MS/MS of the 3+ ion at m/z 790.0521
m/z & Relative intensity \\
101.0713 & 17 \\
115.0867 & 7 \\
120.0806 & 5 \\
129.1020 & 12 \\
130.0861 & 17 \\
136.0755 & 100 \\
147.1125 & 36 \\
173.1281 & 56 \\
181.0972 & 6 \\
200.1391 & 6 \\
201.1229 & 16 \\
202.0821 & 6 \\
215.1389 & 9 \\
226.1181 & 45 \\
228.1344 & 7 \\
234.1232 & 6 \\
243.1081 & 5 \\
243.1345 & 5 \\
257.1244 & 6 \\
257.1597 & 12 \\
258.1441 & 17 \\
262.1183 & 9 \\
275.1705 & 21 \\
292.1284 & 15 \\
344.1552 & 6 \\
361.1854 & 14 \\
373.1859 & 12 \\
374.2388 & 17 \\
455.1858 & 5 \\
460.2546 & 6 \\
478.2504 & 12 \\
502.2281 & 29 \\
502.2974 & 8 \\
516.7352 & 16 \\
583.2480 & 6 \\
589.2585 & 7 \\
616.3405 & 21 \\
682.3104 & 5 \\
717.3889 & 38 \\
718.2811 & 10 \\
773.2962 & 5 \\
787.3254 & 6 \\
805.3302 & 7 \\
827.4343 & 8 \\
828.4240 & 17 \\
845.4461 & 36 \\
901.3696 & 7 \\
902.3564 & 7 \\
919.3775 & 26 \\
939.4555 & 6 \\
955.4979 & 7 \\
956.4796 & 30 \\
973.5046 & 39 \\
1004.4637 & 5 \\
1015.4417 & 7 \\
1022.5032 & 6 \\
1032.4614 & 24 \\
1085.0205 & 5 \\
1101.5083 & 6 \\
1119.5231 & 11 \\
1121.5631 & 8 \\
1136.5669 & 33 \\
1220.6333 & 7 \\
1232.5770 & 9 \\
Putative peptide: SLPQFESESNLYQQTNQVQK (very strong, 98%)
Mods: none; Elemental formula: C102H158N28O37; Calculated mass: 2367.1343 Da; Backbone bonds with an ion: 10 of 19; From protein: COP1-interacting protein 7 (AXG93_3544s1010, A0A176VPS5); Protein positions: 946-965; Taxon: Marchantia polymorpha; Neutral mass: 2367.134 Da
Matched peaks: Imm-Q 101.07; Imm-F 120.08; y1-H2O 129.10; y1-NH3 130.09; Imm-Y 136.08; y1 147.11; a2 173.13; internal NL-CO 200.14; b2 201.12; internal SN 202.08; internal PQ 226.12; internal NL 228.13; internal NQ 243.11; internal QQ 257.12; y2-H2O 257.16; y2-NH3 258.14; y2 275.17; internal YQ 292.13; internal QTN 344.16; internal PQF 373.19; y3 374.24; y8-H2O 2+ 478.25; internal PQFE 502.23; y4 502.30; internal PQFES 589.26; y5 616.34; y6 717.39; y7-H2O 827.43; y7-NH3 828.42; y7 845.45; y8-H2O 955.50; y8-NH3 956.48; y8 973.50; y9 1136.57; b11 1232.58

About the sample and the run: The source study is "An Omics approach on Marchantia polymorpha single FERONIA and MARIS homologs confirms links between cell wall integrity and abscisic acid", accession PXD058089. Source organism: Marchantia polymorpha. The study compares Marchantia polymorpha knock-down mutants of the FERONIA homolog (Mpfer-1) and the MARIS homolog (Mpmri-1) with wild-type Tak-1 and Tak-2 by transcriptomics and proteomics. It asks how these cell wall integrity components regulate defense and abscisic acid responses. Conditions of this sample: run type: fraction series; material: thallus with rhizoids; pooled conditions: Tak-1, Tak-2, Mpfer-1, Mpmri-1; extract: strong cation exchange fractionation; fraction: SCX fraction 5. The enzyme used for digestion was trypsin. For these measurements the instrument was Q Exactive Plus and fragmentation was done by HCD.